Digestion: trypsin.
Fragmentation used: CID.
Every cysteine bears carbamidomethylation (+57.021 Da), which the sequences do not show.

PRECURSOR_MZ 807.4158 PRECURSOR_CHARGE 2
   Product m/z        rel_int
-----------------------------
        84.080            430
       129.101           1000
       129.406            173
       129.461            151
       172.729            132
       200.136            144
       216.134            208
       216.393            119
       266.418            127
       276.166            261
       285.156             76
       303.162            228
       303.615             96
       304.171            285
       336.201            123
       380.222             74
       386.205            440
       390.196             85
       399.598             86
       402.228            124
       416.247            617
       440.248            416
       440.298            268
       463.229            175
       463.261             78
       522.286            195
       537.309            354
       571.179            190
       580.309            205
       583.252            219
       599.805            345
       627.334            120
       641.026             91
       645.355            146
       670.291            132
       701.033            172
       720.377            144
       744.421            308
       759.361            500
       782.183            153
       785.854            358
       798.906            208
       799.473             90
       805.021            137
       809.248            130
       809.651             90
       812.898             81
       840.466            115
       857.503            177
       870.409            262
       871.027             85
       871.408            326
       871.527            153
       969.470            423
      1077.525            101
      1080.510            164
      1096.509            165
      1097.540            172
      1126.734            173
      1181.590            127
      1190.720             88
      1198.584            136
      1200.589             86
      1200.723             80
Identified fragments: y2 +TR at 276.166 | y4 +CF at 583.252 | y5 +S at 670.291 | y7 +IS at 870.409 | y8 +V at 969.470 | y9 +Q at 1097.540 | y10 +T at 1198.584 | y10 2+ at 599.805 | b3 +SSK at 303.162 | b4 +I at 416.247 | b6 +TQ at 645.355 | b7 +V at 744.421 | b8 +I at 857.503 | b13 2+ at 720.377 | y9-NH3 at 1080.510 | b3-H2O at 285.156 | b6-H2O at 627.334 | b8-NH3 at 840.466 | prec-NH3 2+ at 798.906 | K-NH3 immonium at 84.080
Best hit: SSKITQVISSCFTR (very high, 99%)
PTMs: only the fixed ones | Formula: C68H116N20O23S | Theoretical neutral mass: 1612.8243 Da | Matched intensity: 36% | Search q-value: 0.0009 | Order taken from the database: S1-K3, C11-F12